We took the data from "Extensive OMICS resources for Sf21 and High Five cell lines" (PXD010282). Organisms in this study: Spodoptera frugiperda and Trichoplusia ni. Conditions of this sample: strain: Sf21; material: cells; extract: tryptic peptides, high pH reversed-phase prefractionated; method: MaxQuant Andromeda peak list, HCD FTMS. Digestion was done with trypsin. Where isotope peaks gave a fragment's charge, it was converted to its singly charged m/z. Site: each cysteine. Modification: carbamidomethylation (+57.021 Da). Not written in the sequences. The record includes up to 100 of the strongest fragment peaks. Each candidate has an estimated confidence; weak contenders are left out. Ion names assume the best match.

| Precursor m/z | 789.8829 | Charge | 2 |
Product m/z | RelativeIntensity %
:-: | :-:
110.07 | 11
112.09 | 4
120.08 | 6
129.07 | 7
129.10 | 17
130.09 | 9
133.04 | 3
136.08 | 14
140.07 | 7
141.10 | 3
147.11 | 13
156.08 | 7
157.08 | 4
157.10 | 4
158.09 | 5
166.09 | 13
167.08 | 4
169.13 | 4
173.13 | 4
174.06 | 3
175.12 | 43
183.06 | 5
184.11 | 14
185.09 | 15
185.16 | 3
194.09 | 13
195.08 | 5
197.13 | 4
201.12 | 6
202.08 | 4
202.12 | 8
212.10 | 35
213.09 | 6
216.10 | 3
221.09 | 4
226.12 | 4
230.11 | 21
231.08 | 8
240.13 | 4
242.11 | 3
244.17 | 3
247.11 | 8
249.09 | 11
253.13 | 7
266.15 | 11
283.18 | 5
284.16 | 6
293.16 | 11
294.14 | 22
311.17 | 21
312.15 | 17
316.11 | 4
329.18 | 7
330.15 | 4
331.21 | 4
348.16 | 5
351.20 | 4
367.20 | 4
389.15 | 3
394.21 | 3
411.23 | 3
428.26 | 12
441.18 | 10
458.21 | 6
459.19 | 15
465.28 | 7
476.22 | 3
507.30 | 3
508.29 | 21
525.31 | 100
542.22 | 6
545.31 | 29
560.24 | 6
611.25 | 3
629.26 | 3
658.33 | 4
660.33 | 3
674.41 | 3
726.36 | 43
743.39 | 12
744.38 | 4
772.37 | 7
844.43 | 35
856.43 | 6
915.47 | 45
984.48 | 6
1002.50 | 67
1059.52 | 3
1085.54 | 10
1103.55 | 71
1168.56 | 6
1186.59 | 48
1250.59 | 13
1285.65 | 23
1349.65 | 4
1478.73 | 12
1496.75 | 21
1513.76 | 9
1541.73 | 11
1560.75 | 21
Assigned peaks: 175.12 is y1+ +R, 331.21 is y3+ +GV, 428.26 is y4+ +P, 525.31 is y5+ +P, 743.39 is y6+ +W(diox), 844.43 is y7+ +T, 915.47 is y8+ +A, 1002.50 is y9+ +S, 1103.55 is y10+ +T, 1250.59 is y11+ +M(ox), 1349.65 is y12+ +V, 230.11 is b2+ +QT, 329.18 is b3+ +V, 476.22 is b4+ +M(ox), 158.09 is y1-NH3+, 411.23 is y4-NH3+, 508.29 is y5-NH3+, 726.36 is y6-NH3+, 984.48 is y9-H2O+, 1085.54 is y10-H2O+, 1186.59 is y11-CH4SO+, 1285.65 is y12-CH4SO+, 212.10 is b2-H2O+, 213.09 is b2-NH3+, 311.17 is b3-H2O+, 312.15 is b3-NH3+, 458.21 is b4-H2O+, 459.19 is b4-NH3+, 560.24 is b5-NH3+, 202.12 is a2+, 129.10 is int GV-CO, 157.10 is int GV, 173.13 is int TV-CO, 201.12 is int TV, 221.09 is int M(ox)T-CO, 231.08 is int M(ox)T-H2O, 247.11 is int VM(ox), 249.09 is int M(ox)T, 330.15 is int TVM(ox)-H2O, 348.16 is int TVM(ox), 351.20 is int PPGV, 112.09 is imm R-NH3
Call: QTVM(ox)TSATW(diox)PPGVR [high, 90%]
Modified residues: oxidation on M4 and dioxidation on W9; Elemental formula: C67H107N19O23S; Calculated mass: 1577.7508 Da; Share of listed intensity explained: 65%; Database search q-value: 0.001; Stretches of unproven order: Q1-T2, G12-V13